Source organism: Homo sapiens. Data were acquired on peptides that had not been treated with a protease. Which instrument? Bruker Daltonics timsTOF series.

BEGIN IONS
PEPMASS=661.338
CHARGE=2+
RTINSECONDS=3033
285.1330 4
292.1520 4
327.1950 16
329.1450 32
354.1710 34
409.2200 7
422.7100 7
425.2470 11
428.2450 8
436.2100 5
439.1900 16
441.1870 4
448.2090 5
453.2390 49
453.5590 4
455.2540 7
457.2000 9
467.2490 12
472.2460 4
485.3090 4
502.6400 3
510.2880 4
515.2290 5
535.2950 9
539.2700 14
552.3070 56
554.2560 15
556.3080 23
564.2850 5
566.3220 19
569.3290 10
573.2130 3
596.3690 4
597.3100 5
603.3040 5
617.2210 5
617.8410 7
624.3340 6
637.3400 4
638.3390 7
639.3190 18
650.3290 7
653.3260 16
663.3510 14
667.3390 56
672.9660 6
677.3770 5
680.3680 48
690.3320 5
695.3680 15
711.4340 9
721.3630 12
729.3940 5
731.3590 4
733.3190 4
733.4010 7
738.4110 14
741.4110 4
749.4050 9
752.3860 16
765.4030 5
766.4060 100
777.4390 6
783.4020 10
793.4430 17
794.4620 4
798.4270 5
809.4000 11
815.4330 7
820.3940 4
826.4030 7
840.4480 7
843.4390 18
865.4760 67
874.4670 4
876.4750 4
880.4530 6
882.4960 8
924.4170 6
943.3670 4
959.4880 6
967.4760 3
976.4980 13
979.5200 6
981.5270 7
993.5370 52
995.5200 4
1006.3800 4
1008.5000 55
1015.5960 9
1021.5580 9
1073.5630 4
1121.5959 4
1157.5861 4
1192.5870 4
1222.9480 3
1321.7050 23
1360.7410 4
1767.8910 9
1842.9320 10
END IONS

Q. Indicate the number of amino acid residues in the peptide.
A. It has 11 residues.

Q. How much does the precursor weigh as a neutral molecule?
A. Result 1320.661 Da; calc: (m/z − 1.00728) × 2.

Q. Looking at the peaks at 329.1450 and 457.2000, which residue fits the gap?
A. The residue mass of glutamine (Q) is 128.0586, which matches the gap of 128.0550.

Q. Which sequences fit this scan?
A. AELPQQVVQYF [very strong, 99%]

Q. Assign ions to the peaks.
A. [(329.15, "y(2)"), (457.20, "y(3)"), (783.40, "y(6)"), (1008.50, "y(8)"), (1121.60, "y(9)"), (539.27, "b(5)"), (667.34, "b(6)"), (766.41, "b(7)"), (865.48, "b(8)"), (993.54, "b(9)"), (439.19, "y(3)-H2O"), (976.50, "b(9)-NH3"), (738.41, "a(7)"), (354.17, "int. PQQ"), (453.24, "int. PQQV"), (455.25, "int. QQVV"), (552.31, "int. PQQVV"), (680.37, "int. PQQVVQ")]

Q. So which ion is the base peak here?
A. The ion b(7) accounts for m/z 766.4060: the first 7 residues (AELPQQV), charge 1+.

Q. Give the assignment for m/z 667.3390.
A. That peak, m/z 667.3390, is b(6): the first 6 residues (AELPQQ), charge 1+.

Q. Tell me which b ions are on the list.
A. b5, b6, b7, b8 and b9.